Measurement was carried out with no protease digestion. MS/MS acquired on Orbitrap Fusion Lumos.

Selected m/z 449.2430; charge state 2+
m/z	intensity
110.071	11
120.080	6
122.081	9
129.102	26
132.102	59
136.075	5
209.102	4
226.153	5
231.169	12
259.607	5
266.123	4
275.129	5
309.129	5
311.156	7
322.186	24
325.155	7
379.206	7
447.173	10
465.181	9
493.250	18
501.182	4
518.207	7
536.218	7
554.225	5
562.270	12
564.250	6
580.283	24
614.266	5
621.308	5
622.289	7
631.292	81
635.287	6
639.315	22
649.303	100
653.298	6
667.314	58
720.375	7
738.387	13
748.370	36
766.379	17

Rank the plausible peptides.
IAHGNSSVL
Chance of being right: 0.99

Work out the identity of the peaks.
649.303 is b7-H2O, 132.102 is y1, 667.314 is b7, 748.370 is b8-H2O, 580.283 is b6, 322.186 is b3, 639.315 is a7, 493.250 is b5, 766.379 is b8, 738.387 is a8, 562.270 is b6-H2O, 231.169 is y2, 110.071 is imm(H), 325.155 is b7-H2O++, 379.206 is b4, 309.129 is int HGN, 266.123 is int AHG, 209.102 is int AH

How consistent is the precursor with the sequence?
The calculated value is m/z 449.2431, and the resulting error is -0.1 ppm.